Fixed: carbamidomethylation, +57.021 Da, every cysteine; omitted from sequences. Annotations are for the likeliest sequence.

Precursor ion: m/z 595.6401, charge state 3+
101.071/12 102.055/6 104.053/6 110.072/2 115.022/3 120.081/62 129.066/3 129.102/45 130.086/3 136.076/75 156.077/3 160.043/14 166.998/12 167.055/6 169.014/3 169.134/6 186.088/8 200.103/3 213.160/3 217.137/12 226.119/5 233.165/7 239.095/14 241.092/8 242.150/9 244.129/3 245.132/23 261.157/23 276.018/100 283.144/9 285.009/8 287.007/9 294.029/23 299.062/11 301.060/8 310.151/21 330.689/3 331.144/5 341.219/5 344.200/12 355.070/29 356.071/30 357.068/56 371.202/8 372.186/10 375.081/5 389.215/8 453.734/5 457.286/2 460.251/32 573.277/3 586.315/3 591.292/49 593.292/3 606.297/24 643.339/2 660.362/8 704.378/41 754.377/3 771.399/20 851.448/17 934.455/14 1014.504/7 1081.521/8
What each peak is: 101.071 = imm(Q); 102.055 = imm(E); 104.053 = imm(M); 120.081 = imm(F); 129.102 = y1-H2O; 130.086 = y1-NH3; 136.076 = imm(Y); 244.129 = y2-NH3; 261.157 = y2; 331.144 = MAQ internal; 371.202 = y3-H2O; 372.186 = y3-NH3; 389.215 = y3; 460.251 = y4; 586.315 = b6; 591.292 = y5; 643.339 = b7; 704.378 = y6; 754.377 = b8-NH3; 771.399 = b8; 851.448 = y7; 934.455 = b9; 1014.504 = y8; 1081.521 = b10
Top candidate: VKASEAGQYFLMAQNK (0.99)
Modified residues: none; Molecular formula: C79H125N21O24S; Monoisotopic mass: 1783.8927 Da; Error: +3.2 ppm; Bonds covered: 9 of 15; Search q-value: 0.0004; From protein: Macrophage colony-stimulating factor 1 receptor (Csf1r, P09581); Location: 369-384; Organism: Mus musculus; Neutral mass: 1783.898 Da

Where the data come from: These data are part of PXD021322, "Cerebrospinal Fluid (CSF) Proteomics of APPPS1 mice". organism=Mus musculus. Sample details: material: cerebrospinal fluid; time: adult. Enzymatic digestion was performed using trypsin. For these measurements the instrument was Q Exactive and fragmentation was done by HCD.